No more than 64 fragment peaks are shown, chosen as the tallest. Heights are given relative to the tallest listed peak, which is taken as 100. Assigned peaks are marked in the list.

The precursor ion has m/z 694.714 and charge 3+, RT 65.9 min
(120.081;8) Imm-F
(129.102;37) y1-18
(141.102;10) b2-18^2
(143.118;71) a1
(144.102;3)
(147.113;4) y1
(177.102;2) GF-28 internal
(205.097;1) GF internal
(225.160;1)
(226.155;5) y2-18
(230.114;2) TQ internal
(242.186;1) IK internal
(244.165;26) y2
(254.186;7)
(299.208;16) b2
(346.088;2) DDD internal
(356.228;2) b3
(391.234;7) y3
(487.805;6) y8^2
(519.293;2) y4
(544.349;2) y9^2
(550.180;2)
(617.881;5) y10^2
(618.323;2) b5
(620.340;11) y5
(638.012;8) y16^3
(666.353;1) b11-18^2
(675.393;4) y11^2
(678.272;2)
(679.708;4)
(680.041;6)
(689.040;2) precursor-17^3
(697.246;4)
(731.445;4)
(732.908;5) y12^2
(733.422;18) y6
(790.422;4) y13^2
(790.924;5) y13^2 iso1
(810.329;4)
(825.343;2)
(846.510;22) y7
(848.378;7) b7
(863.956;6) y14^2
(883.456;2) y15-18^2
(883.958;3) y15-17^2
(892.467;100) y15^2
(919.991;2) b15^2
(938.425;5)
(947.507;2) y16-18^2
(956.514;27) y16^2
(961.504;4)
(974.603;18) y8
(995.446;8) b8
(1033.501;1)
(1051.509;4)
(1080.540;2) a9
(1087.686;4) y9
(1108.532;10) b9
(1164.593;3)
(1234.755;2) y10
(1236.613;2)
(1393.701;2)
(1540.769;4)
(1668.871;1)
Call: [Carbamidomethyl]-IKGFDDDFIKLLTQFPK
Estimated probability: 0.50
Alternative assignments: IK[Carbamidomethyl]GFDDDFIKLLTQFPK, probability 0.20
Too few site-determining ions to place the modification firmly.
Observed mass: 2081.120 Da

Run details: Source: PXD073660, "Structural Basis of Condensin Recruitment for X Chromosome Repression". Taxonomy: Caenorhabditis elegans. Recorded for this sample: treatment: BS3 cross-linking; dose: 0.5 mM BS3; extract: in-gel trypsin digest of cross-linked bands. The digest was prepared with trypsin. The spectra were recorded on Orbitrap Ascend.